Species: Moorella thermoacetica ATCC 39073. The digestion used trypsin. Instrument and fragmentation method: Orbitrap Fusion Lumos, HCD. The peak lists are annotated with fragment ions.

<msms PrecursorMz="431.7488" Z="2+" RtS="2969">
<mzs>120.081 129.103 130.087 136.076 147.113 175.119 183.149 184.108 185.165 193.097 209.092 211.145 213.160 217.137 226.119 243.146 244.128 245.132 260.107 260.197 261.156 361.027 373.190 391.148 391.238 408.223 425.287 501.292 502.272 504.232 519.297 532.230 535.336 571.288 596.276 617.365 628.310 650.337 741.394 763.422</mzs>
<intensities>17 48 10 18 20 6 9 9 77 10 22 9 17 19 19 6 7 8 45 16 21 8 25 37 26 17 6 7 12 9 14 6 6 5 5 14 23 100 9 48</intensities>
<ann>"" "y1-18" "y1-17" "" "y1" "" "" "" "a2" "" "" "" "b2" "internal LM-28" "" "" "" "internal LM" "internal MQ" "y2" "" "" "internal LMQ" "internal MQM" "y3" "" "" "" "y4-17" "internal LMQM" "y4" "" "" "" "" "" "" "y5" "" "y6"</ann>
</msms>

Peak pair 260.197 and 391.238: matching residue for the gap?
Observed 131.041, residue mass 131.040, matched to methionine (M).

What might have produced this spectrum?
VLMQMLK, probability 99%
Probable second peptide in the scan: VNKPLLGYFNK (3+), giving y2 261.156, y3 408.223, y4 571.288, y5 628.310, y6 741.394